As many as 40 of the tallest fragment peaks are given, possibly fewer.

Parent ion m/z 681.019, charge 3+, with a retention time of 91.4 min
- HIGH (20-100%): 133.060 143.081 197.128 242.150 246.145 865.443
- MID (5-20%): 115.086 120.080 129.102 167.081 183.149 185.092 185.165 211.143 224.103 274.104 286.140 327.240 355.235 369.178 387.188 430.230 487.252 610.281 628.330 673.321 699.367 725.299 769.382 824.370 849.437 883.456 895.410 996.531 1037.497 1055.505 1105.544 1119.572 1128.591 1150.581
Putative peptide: AAVIGDTIGDPLKDTSGPSLN, 90%
Modifications: none; Molecular formula: C87H145N23O33; Calculated mass: 2040.0375 Da; Explained intensity: 56%; Observed mass: 2040.035 Da; Specificity: one end was not made by the enzyme; Order not fixed by the main ion series: G5-T7, I8-D10, P11-S16, P18-S19
Ion assignments: y1 (133.06); y2 (246.15); y4 (430.23); y5 (487.25); y11 (1128.59); b2 (143.08); b3 (242.15); b4 (355.24); b7 (628.33); a2 (115.09); a4 (327.24); internal PS-18 (167.08); internal PL-28 (183.15); internal PS (185.09); internal PL (211.14); internal GDT (274.10); internal IGD (286.14); internal IGDT (387.19)

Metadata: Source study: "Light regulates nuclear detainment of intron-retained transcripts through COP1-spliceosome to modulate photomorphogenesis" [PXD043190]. The sample under study is from Arabidopsis thaliana. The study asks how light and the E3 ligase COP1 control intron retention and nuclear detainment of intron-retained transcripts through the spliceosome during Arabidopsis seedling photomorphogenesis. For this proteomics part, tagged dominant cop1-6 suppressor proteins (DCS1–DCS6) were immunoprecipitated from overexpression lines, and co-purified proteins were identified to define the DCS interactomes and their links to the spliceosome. The sample: genotype: DCS3 overexpression (HA tag); treatment: immunoprecipitation bait DCS3 (HA tag). Digestion enzyme: trypsin. Acquisition details: instrument Orbitrap Fusion, fragmentation HCD.